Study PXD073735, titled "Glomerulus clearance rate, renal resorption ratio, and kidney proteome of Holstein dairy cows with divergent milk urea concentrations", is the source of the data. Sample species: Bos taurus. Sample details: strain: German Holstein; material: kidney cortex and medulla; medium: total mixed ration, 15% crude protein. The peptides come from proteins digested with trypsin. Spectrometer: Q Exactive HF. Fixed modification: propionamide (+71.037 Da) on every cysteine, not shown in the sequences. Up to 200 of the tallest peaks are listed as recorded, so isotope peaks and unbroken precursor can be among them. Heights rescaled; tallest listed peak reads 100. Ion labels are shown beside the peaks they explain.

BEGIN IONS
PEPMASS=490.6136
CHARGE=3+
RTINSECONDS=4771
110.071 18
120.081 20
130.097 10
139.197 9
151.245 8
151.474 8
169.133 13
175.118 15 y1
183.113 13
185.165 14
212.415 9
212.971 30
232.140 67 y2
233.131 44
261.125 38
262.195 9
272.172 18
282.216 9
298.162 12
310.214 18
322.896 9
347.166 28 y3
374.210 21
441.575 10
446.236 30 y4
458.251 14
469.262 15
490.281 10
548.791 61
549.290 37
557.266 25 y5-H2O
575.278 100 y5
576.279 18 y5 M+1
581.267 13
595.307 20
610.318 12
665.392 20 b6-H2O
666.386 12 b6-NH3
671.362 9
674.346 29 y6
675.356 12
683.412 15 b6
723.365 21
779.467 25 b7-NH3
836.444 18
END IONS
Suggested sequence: QLLLTNLVEVDGR
Probability correct: 99%
Modifications: none | Molecular formula: C64H112N18O21 | Calculated mass: 1468.8249 Da | Matched intensity: 40% | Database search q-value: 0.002 | Species: Bos taurus
Likely also present: M[+15.9949]LIPYIQHWPR, 3+, precursor 490.60. Ions: b2 261.125, y2 272.172, b3 374.210, y3 458.251, y4 595.307, y5 723.365